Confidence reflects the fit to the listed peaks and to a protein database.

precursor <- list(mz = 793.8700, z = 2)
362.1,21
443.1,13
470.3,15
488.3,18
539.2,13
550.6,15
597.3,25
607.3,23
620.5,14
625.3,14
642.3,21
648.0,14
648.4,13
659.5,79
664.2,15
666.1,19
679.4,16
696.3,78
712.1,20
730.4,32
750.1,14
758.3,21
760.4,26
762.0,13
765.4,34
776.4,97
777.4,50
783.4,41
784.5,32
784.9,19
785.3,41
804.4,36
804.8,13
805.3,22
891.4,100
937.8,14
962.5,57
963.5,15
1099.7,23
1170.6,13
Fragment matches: 804.4 -> y10+ | 891.4 -> y11+ | 962.5 -> y12+ | 1099.7 -> y13+ | 1170.6 -> y14+ | 642.3 -> y15++ | 488.3 -> b5+ | 625.3 -> b6+ | 696.3 -> b7+ | 783.4 -> b8+ | 470.3 -> b5-H2O+ | 607.3 -> b6-H2O+ | 679.4 -> b7-NH3+ | 765.4 -> b8-H2O+ | 597.3 -> a6+ | 620.5 -> b14++ or y8+ | 785.3 -> precursor-H2O++ | 963.5 -> y12+ M+1
Proposed sequence: SESLAHASPSGGSASGGK
Match probability: 99%
Modified residues: none
Precursor mass error: -4.9 ppm
Intensity explained: 50%
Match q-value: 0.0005
From protein: NAD(P)(+)--arginine ADP-ribosyltransferase (AB1Y20_023064, A0AB34JG02)
Residues: 144-161
Precursor neutral mass: 1585.725 Da
Order not fixed by the main ion series: S1-S3, P9-K18

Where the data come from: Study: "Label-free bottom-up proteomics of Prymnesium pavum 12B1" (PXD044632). Source species: Prymnesium parvum. Sample conditions: strain: 12B1; material: lyophilized cell pellet; extract: tryptic peptides (urea/SDS lysate). Peptides were generated by digestion with trypsin. Acquisition: CID on Orbitrap Fusion. MS2 resolution: low (0.5 m/z tolerance).